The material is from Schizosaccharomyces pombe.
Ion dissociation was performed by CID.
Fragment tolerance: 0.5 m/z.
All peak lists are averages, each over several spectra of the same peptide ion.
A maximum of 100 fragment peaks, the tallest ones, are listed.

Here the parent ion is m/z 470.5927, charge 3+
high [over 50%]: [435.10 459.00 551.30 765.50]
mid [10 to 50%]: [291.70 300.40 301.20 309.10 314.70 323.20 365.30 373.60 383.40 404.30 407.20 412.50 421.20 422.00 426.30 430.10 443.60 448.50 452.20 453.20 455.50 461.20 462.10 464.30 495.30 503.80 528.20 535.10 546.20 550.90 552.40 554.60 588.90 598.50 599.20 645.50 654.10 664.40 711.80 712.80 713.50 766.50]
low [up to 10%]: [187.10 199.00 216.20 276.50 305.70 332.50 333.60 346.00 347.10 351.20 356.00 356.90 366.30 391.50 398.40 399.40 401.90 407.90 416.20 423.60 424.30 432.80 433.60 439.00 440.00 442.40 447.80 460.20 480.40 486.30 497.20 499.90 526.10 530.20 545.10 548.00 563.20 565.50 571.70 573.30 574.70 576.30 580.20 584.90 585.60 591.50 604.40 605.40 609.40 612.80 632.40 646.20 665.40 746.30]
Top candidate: SKENSVTLFGSIK (confidence 99%)
Molecular formula: C62H104N16O21; Residues the ladder does not order: S1-K2, E3-S5, G10-I12
Peaks accounted for:
| m/z | ion |
|---|---|
| 216.20 | b2 |
| 323.20 | b6(2+) |
| 373.60 | b7(2+) |
| 383.40 | y7(2+) |
| 404.30 | y4 |
| 432.80 | y8(2+) |
| 503.80 | b9(2+) |
| 528.20 | b5-H2O |
| 546.20 | b5 |
| 551.30 | y5 |
| 552.40 | y5 M+1 |
| 632.40 | b12(2+) |
| 664.40 | y6 |
| 665.40 | y6 M+1 |
| 746.30 | b7 |
| 765.50 | y7 |
| 766.50 | y7 M+1 |